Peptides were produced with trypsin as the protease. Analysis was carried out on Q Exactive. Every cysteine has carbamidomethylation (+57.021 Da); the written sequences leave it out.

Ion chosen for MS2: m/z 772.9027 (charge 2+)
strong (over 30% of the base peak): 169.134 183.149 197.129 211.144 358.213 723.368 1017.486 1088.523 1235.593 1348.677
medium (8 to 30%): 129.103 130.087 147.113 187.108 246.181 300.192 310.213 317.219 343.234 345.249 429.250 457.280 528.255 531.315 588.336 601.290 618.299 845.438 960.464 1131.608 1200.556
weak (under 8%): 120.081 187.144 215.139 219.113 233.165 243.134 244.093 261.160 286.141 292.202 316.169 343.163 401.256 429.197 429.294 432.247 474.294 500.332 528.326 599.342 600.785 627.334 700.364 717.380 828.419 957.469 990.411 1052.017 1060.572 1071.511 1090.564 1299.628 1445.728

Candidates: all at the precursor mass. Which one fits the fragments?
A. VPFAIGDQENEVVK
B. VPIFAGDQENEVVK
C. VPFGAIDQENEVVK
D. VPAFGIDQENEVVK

B fits best. b and y ions matched in the spectrum: 21 for A, 24 for B, 19 for C and 18 for D.

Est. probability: 99%
Peaks accounted for: 120.081 is imm(F), 129.103 is y1-18, 130.087 is y1-17, 147.113 is y1, 169.134 is a2, 183.149 is int PI-28, 197.129 is b2, 211.144 is int PI, 219.113 is int FA, 233.165 is int IF-28, 244.093 is int DQ, 246.181 is y2, 261.160 is int IF, 292.202 is b3-18, 310.213 is b3, 343.163 is int NEV, 345.249 is y3, 358.213 is int PIF, 429.250 is int PIFA, 457.280 is b4, 474.294 is y4, 588.336 is y5, 601.290 is int PIFAGD, 618.299 is y11(2+), 700.364 is b7, 717.380 is y6, 723.368 is y13(2+), 828.419 is b8, 845.438 is y7, 957.469 is b9, 960.464 is y8, 1017.486 is y9, 1071.511 is b10, 1088.523 is y10, 1200.556 is b11, 1235.593 is y11, 1299.628 is b12, 1348.677 is y12, 1445.728 is y13